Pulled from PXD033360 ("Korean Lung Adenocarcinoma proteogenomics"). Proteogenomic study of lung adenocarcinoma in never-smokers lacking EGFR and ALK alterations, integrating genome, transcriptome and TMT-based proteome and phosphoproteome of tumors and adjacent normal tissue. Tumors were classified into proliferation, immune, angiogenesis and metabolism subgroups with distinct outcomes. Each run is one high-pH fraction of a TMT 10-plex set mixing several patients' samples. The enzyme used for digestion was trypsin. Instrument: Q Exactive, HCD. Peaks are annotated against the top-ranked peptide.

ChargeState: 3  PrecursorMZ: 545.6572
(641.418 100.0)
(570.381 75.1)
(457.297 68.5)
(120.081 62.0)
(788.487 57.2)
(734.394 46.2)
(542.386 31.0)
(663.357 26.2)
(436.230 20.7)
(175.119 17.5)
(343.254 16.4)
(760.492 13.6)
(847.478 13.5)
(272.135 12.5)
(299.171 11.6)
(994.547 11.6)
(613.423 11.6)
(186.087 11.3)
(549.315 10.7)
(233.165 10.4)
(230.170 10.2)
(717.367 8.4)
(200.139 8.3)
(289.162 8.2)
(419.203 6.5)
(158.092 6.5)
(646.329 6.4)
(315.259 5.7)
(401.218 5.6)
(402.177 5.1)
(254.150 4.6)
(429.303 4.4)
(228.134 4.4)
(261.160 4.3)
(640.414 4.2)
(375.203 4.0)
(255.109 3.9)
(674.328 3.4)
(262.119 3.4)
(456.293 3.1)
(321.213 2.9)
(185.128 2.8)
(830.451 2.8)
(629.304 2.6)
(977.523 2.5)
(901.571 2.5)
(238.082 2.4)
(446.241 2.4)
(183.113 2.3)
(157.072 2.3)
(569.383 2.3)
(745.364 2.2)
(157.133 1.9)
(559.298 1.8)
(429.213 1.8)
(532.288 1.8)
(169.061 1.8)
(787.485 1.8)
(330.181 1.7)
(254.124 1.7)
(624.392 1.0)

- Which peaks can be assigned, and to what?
  175.12 (y1); 289.16 (y2); 436.23 (y3); 549.32 (y4); 663.36 (y5); 734.39 (y6); 847.48 (y7); 994.55 (y8); 343.25 (b1); 457.30 (b2); 570.38 (b3); 641.42 (b4); 788.49 (b5); 901.57 (b6); 158.09 (y1-NH3); 272.14 (y2-NH3); 419.20 (y3-NH3); 532.29 (y4-NH3); 646.33 (y5-NH3); 717.37 (y6-NH3); 830.45 (y7-NH3); 977.52 (y8-NH3); 624.39 (b4-NH3); 315.26 (a1); 429.30 (a2); 542.39 (a3); 613.42 (a4); 760.49 (a5); 157.13 (internal LA-CO); 185.13 (internal LA); 186.09 (internal AN); 200.14 (internal NL-CO); 228.13 (internal NL); 233.17 (internal FI-CO); 261.16 (internal FI); 262.12 (internal FN); 299.17 (internal NLA); 375.20 (internal NLF); 446.24 (internal NLAF); 120.08 (immonium F); 230.17 (intact tag)

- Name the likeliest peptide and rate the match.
  #1 [TMT6plex]-LNLAFIANLFNR	0.99

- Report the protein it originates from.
  Plastin-2 (LCP1, P13796), residues 362 to 373.

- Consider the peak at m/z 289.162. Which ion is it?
  Assignment for m/z 289.162: y2, i.e. the last 2 residues (NR), charge 1+.

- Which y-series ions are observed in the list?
  y1, y2, y3, y4, y5, y6, y7 and y8.